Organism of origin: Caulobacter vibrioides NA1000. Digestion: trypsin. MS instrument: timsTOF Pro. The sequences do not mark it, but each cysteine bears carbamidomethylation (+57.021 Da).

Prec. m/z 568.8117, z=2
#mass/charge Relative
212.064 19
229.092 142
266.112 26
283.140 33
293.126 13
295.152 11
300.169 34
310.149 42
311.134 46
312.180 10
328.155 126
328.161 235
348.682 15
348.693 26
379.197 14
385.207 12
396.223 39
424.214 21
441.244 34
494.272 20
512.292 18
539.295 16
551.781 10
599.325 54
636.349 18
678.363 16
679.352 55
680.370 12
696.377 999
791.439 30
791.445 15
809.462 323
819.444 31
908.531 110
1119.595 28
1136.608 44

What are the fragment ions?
{"696.377": "y6", "809.462": "y7", "328.161": "b3", "229.092": "b2", "908.531": "y8", "679.352": "y6-NH3", "599.325": "y5", "311.134": "b3-NH3", "310.149": "b3-H2O", "300.169": "y5++", "441.244": "b4", "348.693": "y6++", "424.214": "b4-NH3", "212.064": "b2-NH3", "512.292": "y4", "678.363": "y6-H2O", "791.445": "y7-H2O", "385.207": "internal PSTV", "295.152": "y2-NH3", "312.180": "y2"}

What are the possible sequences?
NNVLPSTVHR 0.99

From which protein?
2-oxoglutarate-dependent ethylene/succinate-forming enzyme (CCNA_00200, A0A0H3C4P2), residues 239 to 248.

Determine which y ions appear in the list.
y2, y4, y5, y6, y7 and y8.